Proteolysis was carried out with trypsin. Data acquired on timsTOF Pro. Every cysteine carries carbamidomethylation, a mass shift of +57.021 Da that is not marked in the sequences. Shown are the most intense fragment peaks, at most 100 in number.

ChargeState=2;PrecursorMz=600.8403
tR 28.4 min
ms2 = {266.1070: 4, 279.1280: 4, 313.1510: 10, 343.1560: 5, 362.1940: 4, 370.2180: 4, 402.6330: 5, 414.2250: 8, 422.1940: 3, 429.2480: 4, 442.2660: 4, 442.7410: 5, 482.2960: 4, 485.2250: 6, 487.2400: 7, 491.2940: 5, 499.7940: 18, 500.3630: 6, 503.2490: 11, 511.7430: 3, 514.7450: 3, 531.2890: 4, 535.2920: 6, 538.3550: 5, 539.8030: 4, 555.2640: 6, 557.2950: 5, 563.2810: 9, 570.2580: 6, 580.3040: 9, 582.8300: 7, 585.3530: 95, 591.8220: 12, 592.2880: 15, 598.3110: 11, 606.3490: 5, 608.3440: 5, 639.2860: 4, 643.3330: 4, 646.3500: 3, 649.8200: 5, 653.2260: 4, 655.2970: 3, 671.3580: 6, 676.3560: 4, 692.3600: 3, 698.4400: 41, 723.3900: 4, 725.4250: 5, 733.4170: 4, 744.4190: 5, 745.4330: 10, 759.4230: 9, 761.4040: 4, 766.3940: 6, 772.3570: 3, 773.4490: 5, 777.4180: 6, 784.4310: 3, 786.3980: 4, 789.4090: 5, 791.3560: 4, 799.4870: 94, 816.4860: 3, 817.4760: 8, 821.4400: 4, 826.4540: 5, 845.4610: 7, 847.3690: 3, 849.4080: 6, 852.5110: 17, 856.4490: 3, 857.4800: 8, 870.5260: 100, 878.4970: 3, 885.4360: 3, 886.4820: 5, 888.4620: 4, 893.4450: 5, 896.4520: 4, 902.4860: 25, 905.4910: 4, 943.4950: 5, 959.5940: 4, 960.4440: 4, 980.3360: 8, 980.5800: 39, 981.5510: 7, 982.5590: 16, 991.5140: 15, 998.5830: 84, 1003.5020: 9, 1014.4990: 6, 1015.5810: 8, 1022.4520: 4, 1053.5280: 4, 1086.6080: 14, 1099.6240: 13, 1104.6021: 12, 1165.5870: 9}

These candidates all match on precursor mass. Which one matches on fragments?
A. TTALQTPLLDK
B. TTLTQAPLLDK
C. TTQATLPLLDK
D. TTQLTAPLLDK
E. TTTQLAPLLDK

Candidate C: TTQATLPLLDK. Ion matches (b and y): 5 for A, 5 for B, 9 for C, 6 for D and 5 for E.

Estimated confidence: 0.99
Matched peaks: 313.1510 is b3-H2O | 485.2250 is b5-H2O | 499.7940 is y9²⁺ | 503.2490 is b5 | 585.3530 is y5 | 598.3110 is b6-H2O | 698.4400 is y6 | 799.4870 is y7 | 826.4540 is b8 | 852.5110 is y8-H2O | 870.5260 is y8 | 980.5800 is y9-H2O | 981.5510 is y9-NH3 | 998.5830 is y9 | 1099.6240 is y10